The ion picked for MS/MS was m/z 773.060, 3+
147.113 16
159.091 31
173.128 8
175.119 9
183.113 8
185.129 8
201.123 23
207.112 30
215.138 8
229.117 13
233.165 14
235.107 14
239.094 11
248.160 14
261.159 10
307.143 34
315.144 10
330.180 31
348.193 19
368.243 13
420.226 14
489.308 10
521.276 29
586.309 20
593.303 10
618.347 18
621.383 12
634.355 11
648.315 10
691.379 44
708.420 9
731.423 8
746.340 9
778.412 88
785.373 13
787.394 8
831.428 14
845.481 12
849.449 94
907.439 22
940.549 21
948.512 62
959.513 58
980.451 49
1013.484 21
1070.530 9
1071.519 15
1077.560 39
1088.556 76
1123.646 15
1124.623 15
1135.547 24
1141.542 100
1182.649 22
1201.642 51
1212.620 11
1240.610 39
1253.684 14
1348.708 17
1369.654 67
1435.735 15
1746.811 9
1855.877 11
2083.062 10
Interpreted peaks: y1 +K (147.113); y2 +C(+57.02) (307.143); y3 +L (420.226); y4 +T (521.276); y5 +L (634.355); y6 +G (691.379); y7 +S (778.412); y8 +A (849.449); y9 +V (948.512); y10 +E (1077.560); y18 (2083.062); b2 +AY (235.107); b5 +WQV (648.315); b6 +H (785.373); b8 +LD (1013.484); b9 +Q (1141.542); b10 +V (1240.610); b11 +E (1369.654); a2 (207.112); a10 (1212.620); internal-LD-CO (201.123); internal-LT (215.138); internal-LD (229.117); internal-WQ (315.144); imm(W) (159.091)
Potential peptides:
- AYWQVHLDQVEVASGLTLC(+57.02)K [0.99]
PTMs: carbamidomethylation on C19
Formula: C104H161N27O31S
Precursor neutral mass: 2316.158 Da
Residues whose order the peaks leave open: A1-Y2, W3-V5, L7-D8

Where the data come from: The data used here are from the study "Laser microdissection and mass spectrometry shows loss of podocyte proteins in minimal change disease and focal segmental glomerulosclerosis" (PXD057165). The analysed material came from Homo sapiens. Conditions of this sample: material: kidney glomeruli (laser-microdissected, FFPE biopsy); clinical group: membranous nephropathy. enzyme=trypsin. The instrument used was Q Exactive.